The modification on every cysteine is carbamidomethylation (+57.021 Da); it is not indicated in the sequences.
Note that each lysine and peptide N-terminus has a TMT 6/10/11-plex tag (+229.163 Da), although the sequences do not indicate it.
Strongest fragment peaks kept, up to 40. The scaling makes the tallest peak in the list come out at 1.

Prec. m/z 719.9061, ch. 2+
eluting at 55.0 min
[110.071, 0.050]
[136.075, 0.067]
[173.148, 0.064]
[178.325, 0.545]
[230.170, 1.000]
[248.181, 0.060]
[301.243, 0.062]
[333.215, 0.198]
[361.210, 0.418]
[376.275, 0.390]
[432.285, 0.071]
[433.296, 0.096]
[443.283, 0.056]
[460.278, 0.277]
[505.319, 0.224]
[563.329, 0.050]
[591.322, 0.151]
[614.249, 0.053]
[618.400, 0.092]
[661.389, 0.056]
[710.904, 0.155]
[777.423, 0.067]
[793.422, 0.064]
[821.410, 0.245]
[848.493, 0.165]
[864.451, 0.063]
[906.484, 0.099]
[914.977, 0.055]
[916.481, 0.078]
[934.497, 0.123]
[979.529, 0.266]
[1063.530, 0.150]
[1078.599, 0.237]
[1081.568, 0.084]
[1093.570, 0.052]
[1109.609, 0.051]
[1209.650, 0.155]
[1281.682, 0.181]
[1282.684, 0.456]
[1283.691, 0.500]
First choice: MVMETIEK
Conf.: very high
Mods: only the fixed ones
Monoisotopic mass: 1437.7977 Da
Precursor mass error: -0.0 ppm
Matched intensity: 59%
Backbone bonds with an ion: 6 of 7
Source protein: Splicing factor 3B subunit 1 (SF3B1, O75533)
Residues: 867-874
Protein's organism: Homo sapiens
What each peak is:
[110.071, 0.050] = n/a
[136.075, 0.067] = n/a
[173.148, 0.064] = n/a
[178.325, 0.545] = n/a
[230.170, 1.000] = cleaved tag
[248.181, 0.060] = n/a
[301.243, 0.062] = n/a
[333.215, 0.198] = a1
[361.210, 0.418] = b1
[376.275, 0.390] = y1
[432.285, 0.071] = a2
[433.296, 0.096] = n/a
[443.283, 0.056] = n/a
[460.278, 0.277] = b2
[505.319, 0.224] = y2
[563.329, 0.050] = a3
[591.322, 0.151] = b3
[614.249, 0.053] = n/a
[618.400, 0.092] = y3
[661.389, 0.056] = n/a
[710.904, 0.155] = precursor-18^2
[777.423, 0.067] = n/a
[793.422, 0.064] = n/a
[821.410, 0.245] = b5
[848.493, 0.165] = y5
[864.451, 0.063] = n/a
[906.484, 0.099] = n/a
[914.977, 0.055] = n/a
[916.481, 0.078] = b6-18
[934.497, 0.123] = b6
[979.529, 0.266] = y6
[1063.530, 0.150] = b7
[1078.599, 0.237] = y7
[1081.568, 0.084] = n/a
[1093.570, 0.052] = n/a
[1109.609, 0.051] = n/a
[1209.650, 0.155] = n/a
[1281.682, 0.181] = n/a
[1282.684, 0.456] = n/a
[1283.691, 0.500] = n/a

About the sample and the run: The sample originates from Homo sapiens. Digest: trypsin. These are HCD spectra acquired on Orbitrap Fusion Lumos.